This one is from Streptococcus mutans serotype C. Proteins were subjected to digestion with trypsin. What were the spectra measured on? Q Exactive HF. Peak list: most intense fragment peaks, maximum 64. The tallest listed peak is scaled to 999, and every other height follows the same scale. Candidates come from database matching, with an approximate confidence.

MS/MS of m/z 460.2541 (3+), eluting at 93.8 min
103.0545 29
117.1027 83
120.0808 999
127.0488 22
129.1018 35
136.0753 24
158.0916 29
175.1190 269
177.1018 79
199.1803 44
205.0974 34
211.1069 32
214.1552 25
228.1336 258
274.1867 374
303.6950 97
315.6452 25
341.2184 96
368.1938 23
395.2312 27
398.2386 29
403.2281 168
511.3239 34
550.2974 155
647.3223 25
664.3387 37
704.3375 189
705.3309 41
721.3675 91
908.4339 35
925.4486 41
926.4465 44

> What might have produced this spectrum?
VQLIGFGNFEVR, 99%

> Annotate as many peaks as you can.
120.0808 -> imm. F, 158.0916 -> y1-NH3, 175.1190 -> y1, 177.1018 -> GF-CO internal, 205.0974 -> GF internal, 211.1069 -> b2-NH3, 228.1336 -> b2, 274.1867 -> y2, 341.2184 -> b3, 403.2281 -> y3, 511.3239 -> b5, 550.2974 -> y4, 647.3223 -> y5-NH3, 664.3387 -> y5, 704.3375 -> y6-NH3, 721.3675 -> y6, 908.4339 -> y8-NH3, 925.4486 -> y8, 926.4465 -> y8 isotope

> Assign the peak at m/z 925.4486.
You are looking at y8 at m/z 925.4486, which corresponds to the last 8 residues (GFGNFEVR), charge 1+.

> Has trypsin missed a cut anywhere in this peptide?
Missed cleavages: none.